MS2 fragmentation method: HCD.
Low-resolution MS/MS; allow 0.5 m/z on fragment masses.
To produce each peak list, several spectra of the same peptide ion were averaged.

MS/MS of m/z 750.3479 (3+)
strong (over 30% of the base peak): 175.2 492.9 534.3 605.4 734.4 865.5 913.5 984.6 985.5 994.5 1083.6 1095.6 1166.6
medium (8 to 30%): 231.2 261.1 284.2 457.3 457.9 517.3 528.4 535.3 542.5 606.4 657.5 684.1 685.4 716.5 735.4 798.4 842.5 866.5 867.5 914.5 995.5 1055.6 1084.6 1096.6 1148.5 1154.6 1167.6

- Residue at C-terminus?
  R (arginine).

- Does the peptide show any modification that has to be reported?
  No modification to report.

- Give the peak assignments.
  y1 (175.2), b9^2+ (457.3), b10^2+ (492.9), y4-17 (517.3), y4 (534.3), y4 isotope (535.3), b11^2+ (542.5), y5 (605.4), y5 isotope (606.4), b14-18^2+ (684.1), b7 (685.4), y6-18 (716.5), y6 (734.4), y6 isotope (735.4), b8 (798.4), y7 (865.5), y7 isotope (866.5), b9 (913.5), b9 isotope (914.5), b10 (984.6), b10 isotope (985.5), y8 (994.5), y8 isotope (995.5), b11 (1083.6), b11 isotope (1084.6), y9 (1095.6), y9 isotope (1096.6), b12 (1154.6), y10 (1166.6), y10 isotope (1167.6)

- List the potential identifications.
  AANHSGFLDAVATEMEAPFDR
ID confidence: very strong